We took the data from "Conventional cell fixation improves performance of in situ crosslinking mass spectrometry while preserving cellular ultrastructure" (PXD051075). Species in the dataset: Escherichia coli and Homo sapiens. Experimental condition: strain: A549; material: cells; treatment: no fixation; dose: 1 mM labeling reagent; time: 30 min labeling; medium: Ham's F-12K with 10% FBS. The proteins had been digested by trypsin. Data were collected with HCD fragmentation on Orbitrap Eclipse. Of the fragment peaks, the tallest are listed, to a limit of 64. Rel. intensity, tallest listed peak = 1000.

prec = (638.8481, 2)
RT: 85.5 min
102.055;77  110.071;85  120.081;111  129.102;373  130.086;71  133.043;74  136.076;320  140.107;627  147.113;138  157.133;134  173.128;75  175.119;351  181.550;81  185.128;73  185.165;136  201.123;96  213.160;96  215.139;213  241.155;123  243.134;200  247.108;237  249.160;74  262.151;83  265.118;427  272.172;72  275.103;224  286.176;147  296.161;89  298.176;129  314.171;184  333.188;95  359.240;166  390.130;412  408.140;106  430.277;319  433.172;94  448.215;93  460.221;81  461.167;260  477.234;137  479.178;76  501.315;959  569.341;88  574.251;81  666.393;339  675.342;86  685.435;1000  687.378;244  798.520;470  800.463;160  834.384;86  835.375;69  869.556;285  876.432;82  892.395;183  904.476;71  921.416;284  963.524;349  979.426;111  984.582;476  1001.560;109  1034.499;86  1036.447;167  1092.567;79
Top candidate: EYDALK[+56.0262]AAK[+56.0262]R - 0.90
Mods: propionylation on K6 and propionylation on K9
Formula: C57H93N15O18
Theoretical neutral mass: 1275.6823 Da
Mass error: -0.5 ppm
Matched intensity: 48%
Taxon: Homo sapiens
Observed mass: 1275.682 Da
Peaks accounted for: 102.055: a1; 136.076: imm(Y); 157.133: AL-CO internal; 175.119: y1; 185.128: AL internal; 265.118: a2; 275.103: b2-H2O; 359.240: y2; 390.130: b3-H2O; 408.140: b3; 430.277: y3; 461.167: b4-H2O; 479.178: b4; 501.315: y4; 574.251: b5-H2O; 685.435: y5; 798.520: y6; 869.556: y7; 984.582: y8